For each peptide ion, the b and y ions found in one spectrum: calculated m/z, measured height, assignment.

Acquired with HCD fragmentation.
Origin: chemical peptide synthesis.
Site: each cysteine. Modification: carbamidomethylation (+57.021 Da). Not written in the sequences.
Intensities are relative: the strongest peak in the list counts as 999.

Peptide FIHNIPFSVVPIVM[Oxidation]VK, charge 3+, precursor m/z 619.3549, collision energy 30
147.113 17 y1
246.181 13 y2
261.160 7 b2
351.715 363 y6^2+
361.703 31 b6^2+
398.219 29 b3
401.249 37 y7^2+
435.237 8 b7^2+
478.753 87 b8^2+
492.285 123 y4
512.262 97 b4
528.287 57 b9^2+
605.369 66 y5
625.346 361 b5
626.348 114 b11^2+
702.422 999 y6
722.398 17 b6
801.490 86 y7
869.467 33 b7
956.499 134 b8
987.591 15 y9
1055.567 154 b9
1154.636 30 b10

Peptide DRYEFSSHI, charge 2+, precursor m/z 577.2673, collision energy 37
132.102 31 y1
269.161 452 y2
272.135 123 b2
356.193 74 y3
435.199 27 b3
443.225 26 y4
511.720 71 b8^2+
519.754 48 y8^2+
564.241 352 b4
590.293 39 y5
711.310 169 b5
719.336 22 y6
798.342 335 b6
882.399 41 y7
885.374 999 b7
1022.433 64 b8

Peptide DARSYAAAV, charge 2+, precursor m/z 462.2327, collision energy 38
118.086 997 y1
187.071 50 b2
189.123 476 y2
260.160 7 y3
297.138 5 b5^2+
332.656 11 b6^2+
343.172 163 b3
430.204 92 b4
593.268 292 b5
664.305 982 b6
735.342 999 b7
737.394 6 y7
806.379 190 b8

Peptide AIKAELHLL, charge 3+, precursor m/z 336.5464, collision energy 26
132.102 153 y1
185.128 84 b2
245.186 243 y2
313.223 48 b3
382.245 330 y3
384.261 26 b4
412.255 999 y7^2+
468.797 370 y8^2+
495.329 172 y4
513.303 38 b5
624.372 134 y5
626.387 158 b6
695.409 994 y6
763.446 85 b7
823.504 236 y7

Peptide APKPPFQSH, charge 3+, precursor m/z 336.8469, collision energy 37
156.077 999 y1
169.097 32 b2
243.109 381 y2
297.192 25 b3
308.148 107 y5^2+
356.674 120 y6^2+
371.167 81 y3
394.245 72 b4
518.236 113 y4
615.289 284 y5
712.341 251 y6

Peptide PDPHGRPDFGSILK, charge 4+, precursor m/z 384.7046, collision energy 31
147.113 946 y1
187.144 15 y3^2+
213.087 999 b2
224.103 54 b4^2+
230.660 13 y4^2+
260.197 524 y2
291.472 277 b8^3+
330.664 418 b6^2+
332.705 26 y6^2+
340.495 21 b9^3+
359.502 61 b10^3+
373.281 75 y3
388.512 23 b11^3+
409.560 276 y11^3+
426.207 111 b12^3+
436.704 235 b8^2+
438.745 24 y8^2+
441.910 202 y12^3+
447.199 32 b4
460.313 65 y4
517.334 83 y5
538.749 193 b10^2+
545.306 221 y10^2+
582.265 303 b11^2+
613.836 209 y11^2+
660.321 82 b6
664.403 49 y6
1163.523 17 b11